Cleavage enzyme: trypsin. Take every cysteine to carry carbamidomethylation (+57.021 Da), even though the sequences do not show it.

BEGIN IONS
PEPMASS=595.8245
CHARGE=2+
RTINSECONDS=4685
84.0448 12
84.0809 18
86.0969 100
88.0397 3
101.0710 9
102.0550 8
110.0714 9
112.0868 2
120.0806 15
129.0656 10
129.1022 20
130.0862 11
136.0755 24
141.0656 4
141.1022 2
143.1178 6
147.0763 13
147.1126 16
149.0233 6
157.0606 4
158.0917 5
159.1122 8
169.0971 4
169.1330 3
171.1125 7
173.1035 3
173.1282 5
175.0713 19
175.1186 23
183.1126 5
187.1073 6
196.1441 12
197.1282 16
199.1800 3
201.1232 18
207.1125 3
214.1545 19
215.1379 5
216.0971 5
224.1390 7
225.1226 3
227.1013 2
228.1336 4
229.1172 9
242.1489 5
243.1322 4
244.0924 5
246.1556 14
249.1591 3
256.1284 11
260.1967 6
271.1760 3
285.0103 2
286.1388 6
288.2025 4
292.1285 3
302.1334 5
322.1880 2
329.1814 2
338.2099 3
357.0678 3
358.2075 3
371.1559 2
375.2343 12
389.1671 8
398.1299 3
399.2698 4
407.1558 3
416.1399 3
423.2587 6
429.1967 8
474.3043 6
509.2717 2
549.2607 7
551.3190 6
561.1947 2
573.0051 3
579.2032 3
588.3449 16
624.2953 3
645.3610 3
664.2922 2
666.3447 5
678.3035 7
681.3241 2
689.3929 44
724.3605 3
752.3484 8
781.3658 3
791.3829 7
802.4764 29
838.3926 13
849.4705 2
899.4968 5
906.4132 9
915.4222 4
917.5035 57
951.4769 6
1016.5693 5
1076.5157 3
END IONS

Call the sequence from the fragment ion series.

At charge 2+, a precursor m/z of 595.8245 gives a neutral mass of 1189.634 Da.

y ladder as read from the C-terminus, with water plus a proton (19.018) as the base:
y1 175.1186: +156.1008 = R
y2 288.2025: +113.0839 = L/I
y3 375.2343: +87.0318 = S
y4 474.3043: +99.0700 = V
y5 588.3449: +114.0406 = N
y6 689.3929: +101.0480 = T
y7 802.4764: +113.0835 = L/I
y8 917.5035: +115.0271 = D
y9 1016.5693: +99.0658 = V
The whole peptide (MH+) lies 174.07 above the last y ion, matching a mass that would fit S + S

The b ions, taken from the N-terminus, build up from a proton (1.007):
b2 175.0713: +174.0640 = a mass that would fit S + S
b4 389.1671: +214.0958 = a gap that could be D + V

Reading, N- to C-terminus: {174.0640}VDLTNVSLR (unresolved stretches are given as masses). I and L are not distinguished.

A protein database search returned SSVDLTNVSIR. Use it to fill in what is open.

SS weighs 174.064, for the gap of 174.0640.
Total: 1189.630 Da calculated, 1189.634 Da from the precursor.

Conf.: high
Assigned peaks:
175.12: y1
288.20: y2
375.23: y3
474.30: y4
588.34: y5
689.39: y6
802.48: y7
917.50: y8
1016.57: y9
175.07: b2
389.17: b4
158.09: y1-NH3
271.18: y2-NH3
358.21: y3-NH3
899.50: y8-H2O
157.06: b2-H2O
256.13: b3-H2O
371.16: b4-H2O
147.08: a2
159.11: internal SV-CO
169.10: internal SV-H2O
173.13: internal SI-CO
183.11: internal SI-H2O
187.11: internal SV
197.13: internal LT-H2O
201.12: internal SI
215.14: internal LT
216.10: internal TN
229.12: internal DL
302.13: internal SVD
329.18: internal LTN
86.10: immonium L/I
88.04: immonium D
112.09: immonium R-NH3